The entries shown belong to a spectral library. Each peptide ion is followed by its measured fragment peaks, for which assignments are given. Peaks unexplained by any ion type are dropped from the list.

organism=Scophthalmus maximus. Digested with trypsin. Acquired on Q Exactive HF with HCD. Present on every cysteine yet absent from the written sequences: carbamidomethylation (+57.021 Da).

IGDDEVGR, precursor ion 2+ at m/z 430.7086
143.118, 47 <a2>
171.113, 94 <b2>
175.119, 38 <y1>
232.141, 44 <y2>
286.140, 22 <b3>
331.209, 63 <y3>
401.166, 13 <b4>
417.125, 12 <int GDDE>
460.251, 95 <y4>
575.278, 141 <y5>
690.305, 247 <y6>
729.317, 29 <y7-H2O>
747.326, 1000 <y7>
ID confidence: 99%

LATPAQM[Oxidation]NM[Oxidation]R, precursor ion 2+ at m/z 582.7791
141.102, 52 <int PA-CO>
157.133, 190 <a2>
169.097, 54 <int PA>
171.112, 33 <int TP-CO>
173.092, 58 <int AT>
175.118, 39 <y1>
181.097, 32 <int TP-H2O>
185.128, 458 <b2>
199.107, 36 <int TP>
252.135, 81 <int ATP-H2O>
268.166, 17 <b3-H2O>
270.144, 24 <int ATP>
286.176, 155 <b3>
297.156, 29 <int PAQ>
356.149, 30 <y5^2>
391.668, 34 <y6^2>
408.195, 378 <y7-CH4SO^2>
431.683, 35 <y7-NH3^2>
436.196, 36 <y3>
440.194, 1000 <y7^2>
458.719, 174 <y8-CH4SO^2>
481.713, 164 <y8-H2O^2>
490.718, 326 <y8^2>
517.230, 55 <y9-H2O^2>
519.237, 47 <y4-CH4SO>
573.775, 59 <p-H2O^2>
647.291, 107 <y5-CH4SO>
694.267, 15 <y5-NH3>
711.289, 170 <y5>
718.331, 90 <y6-CH4SO>
782.328, 156 <y6>
815.382, 409 <y7-CH4SO>
862.362, 17 <y7-NH3>
879.380, 511 <y7>
916.428, 60 <y8-CH4SO>
980.431, 81 <y8>
1051.463, 20 <y9>
ID confidence: 99%

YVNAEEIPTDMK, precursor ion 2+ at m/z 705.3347
129.102, 198 <y1-H2O>
130.086, 41 <y1-NH3>
136.076, 805 <immonium Y>
147.113, 112 <y1>
158.092, 96 <int NA-CO>
186.088, 113 <int NA>
235.144, 1000 <a2>
263.139, 314 <b2>
278.153, 140 <y2>
314.134, 81 <int PTD>
315.131, 64 <int NAE>
377.182, 245 <b3>
393.179, 62 <y3>
420.225, 40 <a4>
444.169, 129 <int NAEE>
448.220, 64 <b4>
573.267, 88 <y5-H2O>
577.256, 56 <b5>
591.281, 946 <y5>
687.333, 58 <y6-NH3>
815.393, 49 <y7-H2O>
833.408, 257 <y7>
944.434, 47 <y8-H2O>
962.449, 322 <y8>
1033.490, 270 <y9>
1147.531, 591 <y10>
1246.599, 42 <y11>
ID confidence: 99%